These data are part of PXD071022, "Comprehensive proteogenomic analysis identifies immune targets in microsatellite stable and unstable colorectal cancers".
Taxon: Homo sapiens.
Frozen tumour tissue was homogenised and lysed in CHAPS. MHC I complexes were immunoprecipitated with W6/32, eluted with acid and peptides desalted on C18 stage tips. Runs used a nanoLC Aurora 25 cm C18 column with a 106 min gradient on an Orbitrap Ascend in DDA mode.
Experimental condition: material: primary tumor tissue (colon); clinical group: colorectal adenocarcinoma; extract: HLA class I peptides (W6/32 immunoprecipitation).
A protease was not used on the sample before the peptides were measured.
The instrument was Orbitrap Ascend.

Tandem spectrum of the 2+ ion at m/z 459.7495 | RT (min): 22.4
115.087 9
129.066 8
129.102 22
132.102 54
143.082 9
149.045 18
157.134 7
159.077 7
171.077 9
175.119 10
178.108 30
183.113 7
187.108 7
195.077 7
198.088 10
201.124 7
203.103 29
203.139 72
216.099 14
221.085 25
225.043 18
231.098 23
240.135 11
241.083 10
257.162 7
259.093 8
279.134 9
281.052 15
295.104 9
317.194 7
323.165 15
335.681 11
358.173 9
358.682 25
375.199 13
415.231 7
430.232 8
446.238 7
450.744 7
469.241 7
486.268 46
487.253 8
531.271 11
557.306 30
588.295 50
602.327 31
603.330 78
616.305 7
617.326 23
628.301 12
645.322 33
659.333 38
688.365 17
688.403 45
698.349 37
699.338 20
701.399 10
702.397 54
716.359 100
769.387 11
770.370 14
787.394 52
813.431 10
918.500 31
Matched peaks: y1 at 132.102, y2 at 203.139, y7 at 688.403, b2 at 231.098, b4 at 487.253, b6 at 645.322, b6^2+ at 323.165, b7 at 716.359, b7^2+ at 358.682, b8 at 787.394, b4-H2O at 469.241, b5-NH3^2+ at 279.134, b6-NH3 at 628.301, b7-H2O at 698.349, b7-NH3 at 699.338, b8-H2O at 769.387, b8-NH3 at 770.370, a2 at 203.103, a6 at 617.326, a7 at 688.365, precursor-H2O^2+ at 450.744, int(AA-CO) at 115.087, int(AA) at 143.082, int(SA) at 159.077, int(KQ) at 257.162, int(QSAA) at 358.173, int(KQSA) at 415.231
Top hit: TEKQSAAAL
Confidence: very high, 98%
Modified residues: none
Intensity explained: 49%
Cleavages seen: 5 of 8
Neutral mass: 917.484 Da
Order not shown by the fragments: T1-E2, K3-Q4, S5-A6
Likely co-fragmented peptide: NTVGVEAAR (2+), giving y1 at 175.119, b2 at 216.099, y3 at 317.194, y4 at 446.238, y6 at 602.327, y7 at 701.399